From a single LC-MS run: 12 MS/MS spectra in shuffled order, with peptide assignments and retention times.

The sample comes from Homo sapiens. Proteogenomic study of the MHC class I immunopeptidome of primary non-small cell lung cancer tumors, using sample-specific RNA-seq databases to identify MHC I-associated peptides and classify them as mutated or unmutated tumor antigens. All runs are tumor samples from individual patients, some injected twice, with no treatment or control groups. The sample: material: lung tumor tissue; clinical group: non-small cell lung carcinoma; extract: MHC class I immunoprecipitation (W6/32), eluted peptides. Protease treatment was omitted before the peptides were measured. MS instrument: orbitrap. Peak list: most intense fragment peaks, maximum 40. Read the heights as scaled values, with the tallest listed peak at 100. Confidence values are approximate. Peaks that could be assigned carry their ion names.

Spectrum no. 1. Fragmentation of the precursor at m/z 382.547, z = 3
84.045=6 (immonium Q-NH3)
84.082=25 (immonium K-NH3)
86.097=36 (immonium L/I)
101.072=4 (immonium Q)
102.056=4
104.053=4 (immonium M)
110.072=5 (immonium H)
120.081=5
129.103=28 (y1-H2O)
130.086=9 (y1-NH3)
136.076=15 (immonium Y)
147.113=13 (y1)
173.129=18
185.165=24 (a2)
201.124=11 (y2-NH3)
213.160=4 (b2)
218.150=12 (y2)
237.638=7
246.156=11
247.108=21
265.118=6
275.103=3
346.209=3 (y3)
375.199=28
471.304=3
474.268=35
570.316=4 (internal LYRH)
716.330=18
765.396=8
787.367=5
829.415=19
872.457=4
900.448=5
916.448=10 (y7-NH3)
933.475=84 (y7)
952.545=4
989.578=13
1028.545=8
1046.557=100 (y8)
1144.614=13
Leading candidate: VLYRHMQAK
Est. probability: 99%
RT: 19.5 min

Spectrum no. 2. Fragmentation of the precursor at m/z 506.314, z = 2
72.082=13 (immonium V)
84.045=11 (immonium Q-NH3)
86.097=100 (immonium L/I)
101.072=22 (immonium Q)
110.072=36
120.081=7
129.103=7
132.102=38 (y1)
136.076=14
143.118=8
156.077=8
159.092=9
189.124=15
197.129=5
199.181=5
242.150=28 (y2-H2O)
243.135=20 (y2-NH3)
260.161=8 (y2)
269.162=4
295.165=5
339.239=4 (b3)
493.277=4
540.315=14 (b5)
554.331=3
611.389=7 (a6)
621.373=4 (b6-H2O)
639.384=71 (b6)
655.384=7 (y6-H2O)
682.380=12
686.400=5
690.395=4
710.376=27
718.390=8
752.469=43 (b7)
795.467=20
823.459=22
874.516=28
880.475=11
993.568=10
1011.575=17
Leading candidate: KPINSVLQL
Est. probability: 99%
RT: 79.6 min

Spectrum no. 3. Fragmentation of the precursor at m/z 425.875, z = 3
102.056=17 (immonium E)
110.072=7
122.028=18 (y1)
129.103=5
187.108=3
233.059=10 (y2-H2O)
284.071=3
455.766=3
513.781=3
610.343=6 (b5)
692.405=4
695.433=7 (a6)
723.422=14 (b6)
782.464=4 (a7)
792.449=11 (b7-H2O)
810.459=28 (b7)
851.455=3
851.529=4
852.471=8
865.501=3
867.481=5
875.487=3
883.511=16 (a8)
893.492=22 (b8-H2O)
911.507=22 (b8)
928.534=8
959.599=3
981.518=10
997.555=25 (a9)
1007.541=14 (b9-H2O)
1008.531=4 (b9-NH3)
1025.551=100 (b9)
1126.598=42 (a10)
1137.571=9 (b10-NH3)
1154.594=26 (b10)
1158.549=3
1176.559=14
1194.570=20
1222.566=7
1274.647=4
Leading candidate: RPREALSTNEC
Est. probability: 99%
RT: 26.7 min

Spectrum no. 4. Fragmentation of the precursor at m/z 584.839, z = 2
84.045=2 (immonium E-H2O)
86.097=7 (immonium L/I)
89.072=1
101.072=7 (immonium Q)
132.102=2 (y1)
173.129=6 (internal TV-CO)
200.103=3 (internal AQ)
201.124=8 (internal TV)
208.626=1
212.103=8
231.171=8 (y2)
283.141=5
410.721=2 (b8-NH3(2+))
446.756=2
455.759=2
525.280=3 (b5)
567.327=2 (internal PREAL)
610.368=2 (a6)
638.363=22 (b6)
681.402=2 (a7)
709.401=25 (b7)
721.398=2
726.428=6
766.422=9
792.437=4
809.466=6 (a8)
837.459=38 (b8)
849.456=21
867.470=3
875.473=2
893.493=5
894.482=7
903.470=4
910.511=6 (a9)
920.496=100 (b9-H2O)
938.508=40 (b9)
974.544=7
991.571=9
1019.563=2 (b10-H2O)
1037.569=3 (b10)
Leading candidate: APREALAQTVL
Est. probability: 99%
RT: 65.0 min

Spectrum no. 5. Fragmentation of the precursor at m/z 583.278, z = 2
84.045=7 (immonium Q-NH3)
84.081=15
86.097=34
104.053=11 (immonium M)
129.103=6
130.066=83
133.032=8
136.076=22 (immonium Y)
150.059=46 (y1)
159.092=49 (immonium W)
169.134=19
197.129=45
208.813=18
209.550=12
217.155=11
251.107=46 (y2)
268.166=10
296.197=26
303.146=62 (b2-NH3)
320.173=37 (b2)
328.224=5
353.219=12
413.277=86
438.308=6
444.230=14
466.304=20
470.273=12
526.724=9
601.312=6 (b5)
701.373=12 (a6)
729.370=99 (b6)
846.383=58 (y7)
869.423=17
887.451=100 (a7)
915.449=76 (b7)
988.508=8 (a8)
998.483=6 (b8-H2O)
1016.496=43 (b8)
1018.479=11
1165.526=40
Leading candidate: YRPPSQWTM
Est. probability: 99%
RT: 69.0 min

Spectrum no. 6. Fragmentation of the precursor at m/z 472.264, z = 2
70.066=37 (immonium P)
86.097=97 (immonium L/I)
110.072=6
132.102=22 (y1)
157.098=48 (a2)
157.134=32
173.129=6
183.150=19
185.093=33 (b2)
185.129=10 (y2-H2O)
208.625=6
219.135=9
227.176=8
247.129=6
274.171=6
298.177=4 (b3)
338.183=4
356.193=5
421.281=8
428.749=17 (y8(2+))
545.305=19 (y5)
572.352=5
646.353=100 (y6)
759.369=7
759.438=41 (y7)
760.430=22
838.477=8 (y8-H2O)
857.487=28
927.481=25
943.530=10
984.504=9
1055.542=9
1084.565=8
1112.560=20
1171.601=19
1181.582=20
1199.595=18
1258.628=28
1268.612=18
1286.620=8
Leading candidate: SPITARDAL
Est. probability: 99%
RT: 48.9 min

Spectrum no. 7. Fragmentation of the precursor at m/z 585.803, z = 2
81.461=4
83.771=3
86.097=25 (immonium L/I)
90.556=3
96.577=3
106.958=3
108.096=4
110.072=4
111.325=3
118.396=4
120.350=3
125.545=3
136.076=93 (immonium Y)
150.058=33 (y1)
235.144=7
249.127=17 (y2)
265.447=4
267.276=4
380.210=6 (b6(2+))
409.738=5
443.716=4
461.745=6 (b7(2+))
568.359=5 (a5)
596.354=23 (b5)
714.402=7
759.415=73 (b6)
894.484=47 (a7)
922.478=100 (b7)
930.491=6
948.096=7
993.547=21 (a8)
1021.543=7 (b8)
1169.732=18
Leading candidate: QRPTIYYVM
Est. probability: 98%
RT: 75.8 min

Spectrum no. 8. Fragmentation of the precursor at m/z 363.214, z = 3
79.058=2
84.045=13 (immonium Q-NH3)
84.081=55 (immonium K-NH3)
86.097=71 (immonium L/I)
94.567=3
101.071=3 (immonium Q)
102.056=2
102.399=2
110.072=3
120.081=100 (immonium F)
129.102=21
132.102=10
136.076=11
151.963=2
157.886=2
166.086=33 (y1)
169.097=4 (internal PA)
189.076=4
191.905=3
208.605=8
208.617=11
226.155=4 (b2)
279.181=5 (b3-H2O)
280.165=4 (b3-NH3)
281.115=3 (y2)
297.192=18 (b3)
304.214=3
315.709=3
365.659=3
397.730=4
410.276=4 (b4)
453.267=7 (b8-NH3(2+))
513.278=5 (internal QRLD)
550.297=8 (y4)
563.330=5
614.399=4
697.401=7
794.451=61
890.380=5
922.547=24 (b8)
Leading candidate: KPALQRLDF
Est. probability: 99%
RT: 65.4 min

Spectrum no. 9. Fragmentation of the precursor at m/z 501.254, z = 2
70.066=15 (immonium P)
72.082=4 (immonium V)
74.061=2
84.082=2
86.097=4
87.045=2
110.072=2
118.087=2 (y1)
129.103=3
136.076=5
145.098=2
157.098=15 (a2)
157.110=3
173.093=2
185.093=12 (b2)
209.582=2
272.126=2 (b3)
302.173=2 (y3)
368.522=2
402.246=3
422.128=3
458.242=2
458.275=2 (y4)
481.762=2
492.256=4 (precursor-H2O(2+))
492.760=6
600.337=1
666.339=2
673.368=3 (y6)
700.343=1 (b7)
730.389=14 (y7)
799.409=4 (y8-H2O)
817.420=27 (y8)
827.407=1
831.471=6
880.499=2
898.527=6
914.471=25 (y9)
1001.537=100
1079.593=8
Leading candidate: SPSGSQRPSV
Est. probability: 99%
RT: 21.5 min

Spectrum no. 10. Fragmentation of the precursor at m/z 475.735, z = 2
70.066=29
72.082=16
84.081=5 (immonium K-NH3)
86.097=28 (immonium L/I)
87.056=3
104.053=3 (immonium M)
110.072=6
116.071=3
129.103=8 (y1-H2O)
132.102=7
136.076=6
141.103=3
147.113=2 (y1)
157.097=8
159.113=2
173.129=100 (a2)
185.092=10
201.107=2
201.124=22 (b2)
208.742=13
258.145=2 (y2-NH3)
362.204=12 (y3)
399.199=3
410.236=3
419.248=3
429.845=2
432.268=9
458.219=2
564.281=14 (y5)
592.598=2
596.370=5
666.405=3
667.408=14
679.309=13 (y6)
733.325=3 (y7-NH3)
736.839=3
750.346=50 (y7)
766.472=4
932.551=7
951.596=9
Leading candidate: SLADAMSQK
Est. probability: 99%
RT: 37.6 min

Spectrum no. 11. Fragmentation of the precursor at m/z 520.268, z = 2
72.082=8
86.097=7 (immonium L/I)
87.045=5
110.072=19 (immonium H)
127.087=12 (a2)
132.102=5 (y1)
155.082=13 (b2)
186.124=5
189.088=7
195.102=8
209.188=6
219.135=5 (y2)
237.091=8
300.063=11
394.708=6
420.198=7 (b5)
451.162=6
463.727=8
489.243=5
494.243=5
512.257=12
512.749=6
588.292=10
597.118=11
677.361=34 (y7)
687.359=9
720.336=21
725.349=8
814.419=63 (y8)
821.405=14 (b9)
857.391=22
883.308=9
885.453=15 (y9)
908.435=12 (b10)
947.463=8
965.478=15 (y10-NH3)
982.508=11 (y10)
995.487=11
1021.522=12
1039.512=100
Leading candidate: GPAHGRSASSL
Est. probability: 99%
RT: 17.3 min

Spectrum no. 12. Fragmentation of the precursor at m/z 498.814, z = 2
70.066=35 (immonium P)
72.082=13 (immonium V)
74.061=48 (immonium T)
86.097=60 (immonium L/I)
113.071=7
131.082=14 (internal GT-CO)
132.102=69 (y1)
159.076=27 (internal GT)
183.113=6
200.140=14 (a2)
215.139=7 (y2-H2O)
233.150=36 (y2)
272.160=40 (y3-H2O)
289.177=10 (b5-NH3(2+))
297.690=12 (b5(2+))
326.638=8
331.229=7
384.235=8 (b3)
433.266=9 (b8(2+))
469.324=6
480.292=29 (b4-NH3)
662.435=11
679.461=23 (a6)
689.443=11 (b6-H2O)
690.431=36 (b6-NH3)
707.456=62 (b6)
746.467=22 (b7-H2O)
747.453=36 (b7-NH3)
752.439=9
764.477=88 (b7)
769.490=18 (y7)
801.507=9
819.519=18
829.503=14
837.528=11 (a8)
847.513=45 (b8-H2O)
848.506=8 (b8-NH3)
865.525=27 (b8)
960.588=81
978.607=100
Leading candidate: QVRLPLGTL
Est. probability: 99%
RT: 86.6 min